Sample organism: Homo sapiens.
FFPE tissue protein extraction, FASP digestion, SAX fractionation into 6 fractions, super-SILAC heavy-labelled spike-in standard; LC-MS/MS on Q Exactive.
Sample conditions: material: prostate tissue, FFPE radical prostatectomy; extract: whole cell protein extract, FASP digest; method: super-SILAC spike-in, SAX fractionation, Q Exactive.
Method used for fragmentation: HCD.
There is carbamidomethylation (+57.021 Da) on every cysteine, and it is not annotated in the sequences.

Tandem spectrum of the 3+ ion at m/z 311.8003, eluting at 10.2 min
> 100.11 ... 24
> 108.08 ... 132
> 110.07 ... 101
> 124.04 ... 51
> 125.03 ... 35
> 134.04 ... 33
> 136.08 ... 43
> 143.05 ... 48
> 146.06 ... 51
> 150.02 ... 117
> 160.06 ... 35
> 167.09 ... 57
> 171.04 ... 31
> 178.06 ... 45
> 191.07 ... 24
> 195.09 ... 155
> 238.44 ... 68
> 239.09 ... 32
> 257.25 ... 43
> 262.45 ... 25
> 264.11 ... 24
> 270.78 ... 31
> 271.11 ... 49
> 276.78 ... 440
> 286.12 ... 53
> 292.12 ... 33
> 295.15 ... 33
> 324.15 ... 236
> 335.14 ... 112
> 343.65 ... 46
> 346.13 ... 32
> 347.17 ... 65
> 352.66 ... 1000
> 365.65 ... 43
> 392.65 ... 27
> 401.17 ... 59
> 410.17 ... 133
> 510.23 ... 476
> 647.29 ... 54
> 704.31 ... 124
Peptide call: NDGHYRGD
Est. probability: 0.99
Chemical formula: C37H52N14O15
Calculated monoisotopic mass: 932.3737 Da
Explained intensity: 62%
Bond coverage: 7 of 7
Protein's organism: Homo sapiens
Measured neutral mass: 932.379 Da
Residues the ladder does not order: none
Explained peaks: 352.66 y6++; 510.23 y4; 324.15 y5++; 195.09 GH internal; 410.17 y7++; 704.31 y6; 110.07 immonium H; 347.17 y3; 401.17 y7-H2O++; 167.09 GH-CO internal; 647.29 y5; 343.65 y6-H2O++; 136.08 immonium Y; 134.04 y1; 191.07 y2